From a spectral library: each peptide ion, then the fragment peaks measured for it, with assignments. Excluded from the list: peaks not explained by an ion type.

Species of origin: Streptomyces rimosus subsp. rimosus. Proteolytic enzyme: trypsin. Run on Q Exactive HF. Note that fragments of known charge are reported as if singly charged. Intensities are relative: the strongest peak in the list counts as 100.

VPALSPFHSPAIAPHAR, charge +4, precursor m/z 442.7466
MZ=175.1192|INT=100.0 [y1]
MZ=480.2677|INT=46.7 [y4]
MZ=832.4836|INT=33.5 [y8]
MZ=240.6381|INT=24.8 [y4(2+)]
MZ=551.3040|INT=23.0 [y5]
MZ=197.1279|INT=21.8 [b2]
MZ=268.1649|INT=16.9 [b3]
MZ=664.3936|INT=14.7 [y6]
MZ=158.0914|INT=13.6 [y1-NH3]
MZ=735.4351|INT=13.1 [y7]
MZ=169.1333|INT=11.3 [a2]
MZ=276.1560|INT=10.3 [y5(2+)]
MZ=246.1565|INT=8.1 [y2]
Probability correct: 99%

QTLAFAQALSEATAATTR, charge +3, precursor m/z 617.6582
MZ=907.4504|INT=100.0 [y9]
MZ=691.3754|INT=65.2 [y7]
MZ=620.3381|INT=61.9 [y6]
MZ=820.4161|INT=40.6 [y8]
MZ=519.2905|INT=37.1 [y5]
MZ=448.2535|INT=31.9 [y4]
MZ=760.4022|INT=30.8 [b7]
MZ=632.3427|INT=27.6 [b6]
MZ=175.1197|INT=26.4 [y1]
MZ=831.4365|INT=25.3 [b8]
MZ=1020.5359|INT=19.7 [y10]
MZ=814.4166|INT=19.1 [b8-NH3]
MZ=813.4283|INT=18.8 [b8-H2O]
MZ=397.2080|INT=18.3 [b4-NH3]
MZ=561.3065|INT=14.7 [b5]
MZ=217.0825|INT=14.5 [internal-SE]
MZ=377.2161|INT=14.1 [y3]
MZ=1091.5796|INT=12.4 [y11]
MZ=326.1699|INT=12.1 [b3-NH3]
MZ=544.2829|INT=11.9 [b5-NH3]
MZ=200.1034|INT=11.9 [internal-AQ]
MZ=414.2361|INT=9.6 [b4]
MZ=614.3318|INT=9.4 [b6-H2O]
MZ=157.1340|INT=9.4 [internal-LA-CO]
MZ=201.1238|INT=9.3 [internal-LS]
MZ=543.2947|INT=9.1 [b5-H2O]
MZ=602.3266|INT=8.7 [y6-H2O]
MZ=802.4134|INT=8.6 [y8-H2O]
MZ=1002.5275|INT=8.1 [y10-H2O]
MZ=343.1993|INT=7.5 [b3]
MZ=743.3821|INT=7.5 [b7-NH3]
MZ=185.1290|INT=7.1 [internal-LA]
MZ=230.1139|INT=7.0 [b2]
MZ=189.0878|INT=6.9 [internal-SE-CO]
MZ=396.2245|INT=6.7 [b4-H2O]
MZ=347.1727|INT=6.6 [internal-FAQ]
MZ=1013.5469|INT=6.6 [b10-H2O]
MZ=199.0717|INT=6.3 [internal-SE-H2O]
MZ=418.2093|INT=6.3 [internal-AFAQ]
MZ=276.1671|INT=5.9 [y2]
MZ=215.1394|INT=5.9 [internal-TL]
MZ=173.0930|INT=5.5 [internal-AT]
MZ=143.0820|INT=5.2 [internal-AA]
Probability correct: 99%

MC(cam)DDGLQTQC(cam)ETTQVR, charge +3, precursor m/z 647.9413
MZ=893.4142|INT=100.0 [y7]
MZ=604.3422|INT=46.7 [y5]
MZ=733.3853|INT=42.2 [y6]
MZ=175.1194|INT=25.9 [y1]
MZ=1122.5225|INT=24.6 [y9]
MZ=1021.4756|INT=23.0 [y8]
MZ=579.1556|INT=19.4 [b5]
MZ=503.2959|INT=17.1 [y4]
MZ=692.2399|INT=16.9 [b6]
MZ=230.1138|INT=13.6 [internal-QT]
MZ=274.1877|INT=12.7 [y2]
MZ=1004.4514|INT=12.5 [y8-NH3]
MZ=1003.4642|INT=11.5 [y8-H2O]
MZ=664.2448|INT=10.0 [a6]
MZ=402.2464|INT=8.9 [y3]
MZ=212.1030|INT=8.9 [internal-QT-H2O]
MZ=292.0789|INT=8.2 [b2]
MZ=715.3757|INT=7.7 [y6-H2O]
MZ=288.0833|INT=7.6 [internal-DDG]
MZ=286.1396|INT=7.6 [internal-DGL]
MZ=448.1133|INT=6.7 [internal-C(cam)DDG]
MZ=820.2998|INT=6.3 [b7]
MZ=276.0660|INT=6.1 [internal-C(cam)D]
MZ=903.3320|INT=5.9 [b8-H2O]
MZ=522.1342|INT=5.5 [b4]
MZ=407.1057|INT=5.5 [b3]
MZ=185.0923|INT=5.2 [internal-TT-H2O]
MZ=876.3966|INT=5.1 [y7-NH3]
MZ=875.4091|INT=5.1 [y7-H2O]
MZ=401.1664|INT=5.1 [internal-DDGL]
MZ=391.0910|INT=4.3 [internal-C(cam)DD]
MZ=158.0915|INT=3.8 [y1-NH3]
MZ=290.0804|INT=3.6 [internal-C(cam)E]
MZ=1232.5610|INT=3.6 [y10-H2O]
MZ=272.0698|INT=3.4 [internal-C(cam)E-H2O]
MZ=203.1022|INT=3.4 [internal-TT]
MZ=447.2167|INT=3.2 [y7(2+)]
Probability correct: 99%

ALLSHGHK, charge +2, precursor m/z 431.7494
MZ=86.0972|INT=100.0 [immonium L/I]
MZ=157.1339|INT=56.5 [a2]
MZ=84.0816|INT=38.8 [immonium K-NH3]
MZ=110.0718|INT=36.9 [immonium H]
MZ=185.1295|INT=24.7 [b2]
MZ=565.2851|INT=22.8 [y5]
MZ=678.3690|INT=22.7 [y6]
MZ=129.1031|INT=16.5 [y1-H2O]
MZ=147.1133|INT=10.8 [y1]
MZ=195.0876|INT=7.8 [internal-HG]
MZ=341.1948|INT=7.5 [y3]
MZ=130.0861|INT=7.5 [y1-NH3]
MZ=339.6898|INT=6.9 [y6(2+)]
MZ=478.2552|INT=5.5 [y4]
MZ=284.1717|INT=5.0 [y2]
MZ=283.1447|INT=4.9 [y5(2+)]
MZ=547.2770|INT=3.6 [y5-H2O]
MZ=266.1607|INT=2.9 [y2-H2O]
Probability correct: 99%